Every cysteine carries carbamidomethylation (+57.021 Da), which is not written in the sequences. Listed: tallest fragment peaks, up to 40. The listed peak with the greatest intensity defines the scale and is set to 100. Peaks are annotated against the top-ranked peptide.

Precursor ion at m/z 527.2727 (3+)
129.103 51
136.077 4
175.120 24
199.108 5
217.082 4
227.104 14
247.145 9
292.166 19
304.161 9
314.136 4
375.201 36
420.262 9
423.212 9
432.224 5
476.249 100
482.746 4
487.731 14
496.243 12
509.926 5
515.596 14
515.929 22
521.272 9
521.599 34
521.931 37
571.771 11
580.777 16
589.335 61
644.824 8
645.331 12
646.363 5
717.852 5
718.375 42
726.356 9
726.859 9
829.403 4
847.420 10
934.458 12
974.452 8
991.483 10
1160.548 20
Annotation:
175.120	y(1)
304.161	y(2)
375.201	y(3)
476.249	y(4)
589.335	y(5)
718.375	y(6)
847.420	y(7)
934.458	y(8)
1160.548	y(10)
580.777	y(10)(2+)
644.824	y(11)(2+)
726.356	y(12)(2+)
292.166	b(2)
420.262	b(3)
646.363	b(5)
991.483	b(8)
496.243	b(8)(2+)
829.403	y(7)-H2O
571.771	y(10)-H2O(2+)
717.852	y(12)-NH3(2+)
423.212	b(7)-NH3(2+)
974.452	b(8)-NH3
487.731	b(8)-NH3(2+)
521.272	p-H2O(3+)
521.599	p-NH3(3+)
199.108	internal-PE-CO
217.082	internal-ES
227.104	internal-PE
314.136	internal-PES
136.077	immonium Y
521.931	p-NH3(3+) 13C
645.331	y(11)(2+) 13C
726.859	y(12)(2+) 13C
Sequence: KYKPESEELTAER
Assignment confidence: 0.99
Modified residues: none; Elemental formula: C68H110N18O25; Calculated monoisotopic mass: 1578.7890 Da; Error: +4.6 ppm; Bond coverage: 11 of 12; Residues whose order the peaks leave open: P4-E5

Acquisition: Sample organism: Homo sapiens. The method of fragmentation was HCD.